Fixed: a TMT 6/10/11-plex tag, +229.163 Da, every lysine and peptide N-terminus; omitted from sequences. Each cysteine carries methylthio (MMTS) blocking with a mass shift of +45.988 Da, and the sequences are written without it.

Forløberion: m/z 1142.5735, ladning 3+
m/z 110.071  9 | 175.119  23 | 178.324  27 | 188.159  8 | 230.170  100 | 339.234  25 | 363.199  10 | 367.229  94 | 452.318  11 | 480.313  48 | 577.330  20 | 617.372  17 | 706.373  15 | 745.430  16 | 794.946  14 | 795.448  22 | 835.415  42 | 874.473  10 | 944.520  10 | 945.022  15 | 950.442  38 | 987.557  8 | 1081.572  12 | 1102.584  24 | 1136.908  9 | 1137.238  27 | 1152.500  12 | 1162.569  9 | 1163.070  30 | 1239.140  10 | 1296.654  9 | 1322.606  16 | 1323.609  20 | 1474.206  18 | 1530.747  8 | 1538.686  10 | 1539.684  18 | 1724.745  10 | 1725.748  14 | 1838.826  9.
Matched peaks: 175.119 is y1+; 363.199 is y3+; 577.330 is y5+; 706.373 is y6+; 835.415 is y7+; 950.442 is y8+; 1152.500 is y10+; 1322.606 is y12+; 1538.686 is y14+; 1724.745 is y16+; 1162.569 is y19++; 367.229 is b1+; 480.313 is b2+; 617.372 is b3+; 745.430 is b4+; 874.473 is b5+; 987.557 is b6+; 1102.584 is b7+; 794.946 is b9++; 944.520 is b12++; 339.234 is a1+; 452.318 is a2+; 1136.908 is prec-NH3+++; 110.071 is Imm-H; 230.170 is cleaved tag; 795.448 is b9++ 13C; 945.022 is b12++ 13C; 1137.238 is prec-NH3+++ 13C; 1323.609 is y12+ 13C; 1539.684 is y14+ 13C; 1725.748 is y16+ 13C
Ranked matches:
#1 HIHQELDKELGESEGLSDDEETISTR: 99%
Modifications: only the fixed ones
Chemical formula: C138[13C]8H235N37[15N]2O55
Calculated monoisotopic mass: 3424.7000 Da
Mass error: -0.4 ppm
Share of listed intensity explained: 85%
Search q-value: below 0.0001
Protein: Isoform Mu7 of Ankyrin-1 (Ank1, Q02357-7)

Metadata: Source species: Mus musculus. Experimental condition: strain: C57BL/6J; material: quadriceps muscle; extract: TiO2 phosphopeptide enrichment (acetyl-lysine flow-through); sex: female; mixed groups: young, aged, aged + Corylin, pooled reference. The sample was digested using trypsin. Which instrument? Orbitrap Fusion Lumos.